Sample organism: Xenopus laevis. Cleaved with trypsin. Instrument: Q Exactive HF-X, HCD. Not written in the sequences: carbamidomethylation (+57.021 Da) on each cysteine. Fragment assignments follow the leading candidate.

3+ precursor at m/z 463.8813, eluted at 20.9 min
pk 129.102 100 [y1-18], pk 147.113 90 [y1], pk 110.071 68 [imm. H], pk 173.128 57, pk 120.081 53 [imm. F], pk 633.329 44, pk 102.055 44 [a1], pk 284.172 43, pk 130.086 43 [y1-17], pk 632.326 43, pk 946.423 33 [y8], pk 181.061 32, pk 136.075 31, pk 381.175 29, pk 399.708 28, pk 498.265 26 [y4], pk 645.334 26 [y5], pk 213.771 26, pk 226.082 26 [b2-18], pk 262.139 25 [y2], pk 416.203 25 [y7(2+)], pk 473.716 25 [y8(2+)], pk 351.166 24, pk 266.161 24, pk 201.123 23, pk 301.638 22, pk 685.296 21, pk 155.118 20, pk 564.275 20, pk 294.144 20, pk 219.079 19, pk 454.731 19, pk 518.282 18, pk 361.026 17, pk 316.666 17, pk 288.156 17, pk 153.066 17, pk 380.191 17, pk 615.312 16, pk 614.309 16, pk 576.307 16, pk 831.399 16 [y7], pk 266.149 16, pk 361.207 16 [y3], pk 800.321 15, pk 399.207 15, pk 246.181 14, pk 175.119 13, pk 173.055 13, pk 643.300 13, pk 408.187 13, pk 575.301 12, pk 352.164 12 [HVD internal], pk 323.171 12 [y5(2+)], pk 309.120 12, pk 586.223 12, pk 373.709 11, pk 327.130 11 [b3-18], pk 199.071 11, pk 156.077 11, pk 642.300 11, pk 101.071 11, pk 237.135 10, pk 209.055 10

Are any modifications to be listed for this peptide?
No, none.

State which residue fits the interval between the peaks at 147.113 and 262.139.
A residue mass of 115.027, that of aspartate (D), matches the observed gap of 115.026.

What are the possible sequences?
ENTVDGEFHVDK (confident, 99%)

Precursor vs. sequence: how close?
Error in ppm: +0.9 (calculated m/z 463.8809).

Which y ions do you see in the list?
y1, y2, y3, y4, y5, y7 and y8.